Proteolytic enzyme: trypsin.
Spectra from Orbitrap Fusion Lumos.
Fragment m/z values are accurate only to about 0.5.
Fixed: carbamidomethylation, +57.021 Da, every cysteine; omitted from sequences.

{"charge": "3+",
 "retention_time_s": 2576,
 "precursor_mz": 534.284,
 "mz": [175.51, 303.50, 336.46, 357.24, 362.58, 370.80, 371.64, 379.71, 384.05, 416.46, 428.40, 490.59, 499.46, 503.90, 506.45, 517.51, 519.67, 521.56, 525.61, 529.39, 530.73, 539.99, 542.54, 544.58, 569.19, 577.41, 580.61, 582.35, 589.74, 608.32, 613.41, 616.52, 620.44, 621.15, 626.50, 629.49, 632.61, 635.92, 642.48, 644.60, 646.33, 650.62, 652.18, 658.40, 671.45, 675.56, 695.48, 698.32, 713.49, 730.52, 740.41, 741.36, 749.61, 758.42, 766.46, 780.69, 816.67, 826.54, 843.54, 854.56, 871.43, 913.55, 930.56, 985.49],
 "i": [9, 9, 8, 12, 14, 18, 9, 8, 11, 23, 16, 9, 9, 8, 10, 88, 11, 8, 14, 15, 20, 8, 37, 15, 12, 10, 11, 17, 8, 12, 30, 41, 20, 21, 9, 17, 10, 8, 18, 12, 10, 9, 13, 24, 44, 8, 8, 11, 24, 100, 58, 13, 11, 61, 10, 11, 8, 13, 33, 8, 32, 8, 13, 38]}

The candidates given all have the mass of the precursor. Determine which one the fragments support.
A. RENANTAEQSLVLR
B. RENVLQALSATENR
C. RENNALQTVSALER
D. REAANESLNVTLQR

Choice D, REAANESLNVTLQR.

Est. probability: 99%
Identified fragments: 730.52 [y6], 517.51 [y4], 758.42 [b7], 671.45 [b6], 616.52 [y5], 985.49 [b9], 542.54 [b5], 843.54 [y7], 871.43 [b8], 658.40 [y12^2+], 416.46 [y3], 530.73 [y9^2+], 428.40 [b4], 930.56 [y8], 357.24 [b3], 303.50 [y2], 499.46 [y4-18], 336.46 [b6^2+], 379.71 [b7^2+]